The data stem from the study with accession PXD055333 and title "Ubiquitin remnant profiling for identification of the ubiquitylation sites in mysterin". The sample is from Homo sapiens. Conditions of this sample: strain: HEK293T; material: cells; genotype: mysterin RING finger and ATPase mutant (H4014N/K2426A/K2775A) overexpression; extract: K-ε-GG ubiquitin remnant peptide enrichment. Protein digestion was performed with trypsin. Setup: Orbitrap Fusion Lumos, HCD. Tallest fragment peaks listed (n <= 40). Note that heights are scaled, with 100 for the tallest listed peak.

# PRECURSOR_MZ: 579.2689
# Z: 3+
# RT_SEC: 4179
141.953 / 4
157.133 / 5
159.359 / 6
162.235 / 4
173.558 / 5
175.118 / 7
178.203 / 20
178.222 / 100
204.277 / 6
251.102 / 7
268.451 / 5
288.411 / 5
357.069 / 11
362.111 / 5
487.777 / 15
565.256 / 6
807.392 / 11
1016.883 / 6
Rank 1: [Acetyl]-ADLAEC[Carbamidomethyl]NIK[GG]VMC[Carbamidomethyl]R
Match probability: 90%
Runners-up: none
PTMs: acetylation on the N-terminus, carbamidomethylation on C6, a diglycine remnant of ubiquitin on K9 and carbamidomethylation on C12
Elemental formula: C69H118N22O24S3
Calculated mass: 1734.7851 Da
Error: -0.2 ppm
Bond coverage: 3 of 12
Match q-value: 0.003
From protein: Kinesin-1 heavy chain (KIF5B, P33176)
Position in protein: 2-14
Taxon: Homo sapiens
Precursor neutral mass: 1734.785 Da
Annotated peaks: {"175.118": "y1", "565.256": "y4", "807.392": "y5"}